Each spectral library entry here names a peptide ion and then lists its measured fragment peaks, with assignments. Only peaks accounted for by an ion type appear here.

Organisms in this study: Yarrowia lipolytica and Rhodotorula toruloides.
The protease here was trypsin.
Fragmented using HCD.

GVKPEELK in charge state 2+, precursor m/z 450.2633
129.101	100	a2
130.085	6	y1-NH3
147.112	12	y1
157.097	4	b2
227.103	3	int. PE
242.185	2	y2-H2O
260.195	18	y2
355.197	2	int. KPE
356.144	13	int. PEE
363.704	9	y6-NH3++
371.231	3	y3-H2O
372.217	26	y6++
389.238	4	y3
469.228	9	int. PEEL
484.237	7	int. KPEE
518.281	3	y4
597.320	8	y5-H2O
615.334	79	y5
640.329	10	b6
725.419	2	y6-H2O
743.428	21	y6
753.414	6	b7
Conf.: 0.99

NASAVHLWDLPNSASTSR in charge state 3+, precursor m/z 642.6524
158.092	35	a2
159.091	6	imm W
175.118	6	y1
186.086	15	b2
212.102	18	int. PN
299.133	5	int. PNS
363.197	4	y3
401.197	16	y8-H2O++
401.688	23	y8-NH3++
410.202	98	y8++
450.230	28	y4
466.744	5	y9++
488.730	5	b9-H2O++
497.740	7	b9++
521.267	20	y5
552.259	4	int. HLWD
580.289	8	b6
590.291	4	y6-H2O
608.300	35	y6
651.325	4	b12-NH3++
693.368	15	b7
705.314	5	y7-NH3
722.346	45	y7
801.379	4	y8-H2O
802.376	12	y8-NH3
819.398	100	y8
827.426	5	y15++
861.944	5	y16-H2O++
862.432	11	b8-NH3
870.938	53	y16++
879.444	7	b8
906.452	6	y17++
932.482	10	y9
977.458	12	b9-NH3
994.477	59	b9
1047.507	15	y10
1090.530	12	b10-NH3
1107.560	66	b10
1233.590	16	y11
1346.668	9	y12
Conf.: 0.99

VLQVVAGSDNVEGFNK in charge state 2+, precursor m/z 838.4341
129.101	3	y1-H2O
147.112	2	y1
185.164	14	a2
199.143	4	int. VV
200.139	10	int. QV-CO
213.159	14	b2
228.133	10	int. QV
242.149	12	int. LQ
261.155	11	y2
270.180	4	int. VVA
313.223	2	a3
327.202	8	int. QVV
341.218	76	b3
398.240	3	int. QVVA
408.224	3	y3
412.291	6	a4
440.286	36	b4
465.245	23	y4
539.355	12	b5
576.278	3	y5-H2O
594.288	16	y5
610.392	8	b6
667.413	2	b7
693.356	4	y6
723.353	12	y14-H2O++
732.361	2	y14++
807.399	11	y7
922.425	9	y8
1009.456	17	y9
1048.468	4	y10-H2O
1049.453	3	y10-NH3
1066.478	89	y10
1082.583	2	b11
1119.505	4	y11-H2O
1120.489	4	y11-NH3
1137.515	100	y11
1218.577	3	y12-H2O
1219.558	3	y12-NH3
1236.583	76	y12
1335.653	35	y13
1446.678	4	y14-NH3
1463.705	5	y14
Conf.: 0.99